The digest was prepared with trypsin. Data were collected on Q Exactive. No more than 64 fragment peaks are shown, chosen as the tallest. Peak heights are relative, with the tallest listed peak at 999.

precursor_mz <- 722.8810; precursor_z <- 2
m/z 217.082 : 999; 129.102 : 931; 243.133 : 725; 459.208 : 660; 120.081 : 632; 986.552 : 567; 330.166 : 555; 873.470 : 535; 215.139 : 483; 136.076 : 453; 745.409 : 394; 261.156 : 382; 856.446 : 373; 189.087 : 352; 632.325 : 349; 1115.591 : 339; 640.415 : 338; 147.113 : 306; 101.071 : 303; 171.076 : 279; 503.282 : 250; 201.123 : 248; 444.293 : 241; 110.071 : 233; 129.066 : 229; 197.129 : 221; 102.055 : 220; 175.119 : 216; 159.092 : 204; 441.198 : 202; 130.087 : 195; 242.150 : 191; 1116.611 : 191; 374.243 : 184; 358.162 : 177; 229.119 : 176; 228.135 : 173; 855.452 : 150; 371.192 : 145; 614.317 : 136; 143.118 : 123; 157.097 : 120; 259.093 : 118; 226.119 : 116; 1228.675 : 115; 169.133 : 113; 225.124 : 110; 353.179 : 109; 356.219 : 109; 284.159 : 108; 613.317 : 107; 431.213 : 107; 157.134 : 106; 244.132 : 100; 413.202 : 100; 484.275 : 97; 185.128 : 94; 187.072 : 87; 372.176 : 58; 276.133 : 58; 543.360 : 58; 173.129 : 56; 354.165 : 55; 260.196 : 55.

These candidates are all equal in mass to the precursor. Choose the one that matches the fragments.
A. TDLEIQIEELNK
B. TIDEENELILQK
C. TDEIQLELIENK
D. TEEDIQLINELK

A.

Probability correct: 99%
Assignments: 101.07: Q immonium | 102.06: E immonium | 129.10: y1-H2O | 130.09: y1-NH3 | 147.11: y1 | 189.09: a2 | 201.12: internal DL-CO | 215.14: internal LE-CO | 217.08: b2 | 225.12: internal LE-H2O | 228.14: internal LN | 229.12: internal DL | 242.15: internal IQ | 243.13: internal LE | 244.13: y2-NH3 | 259.09: internal EE | 261.16: y2 | 330.17: b3 | 353.18: internal EIQ-H2O | 354.17: internal IEE-H2O | 356.22: internal LEI | 358.16: internal DLE | 371.19: internal EIQ | 372.18: internal IEE | 374.24: y3 | 431.21: a4 | 441.20: b4-H2O | 459.21: b4 | 484.28: internal LEIQ | 503.28: y4 | 614.32: y5-H2O | 632.33: y5 | 745.41: y6 | 855.45: y7-H2O | 856.45: y7-NH3 | 873.47: y7 | 986.55: y8 | 1115.59: y9 | 1228.68: y10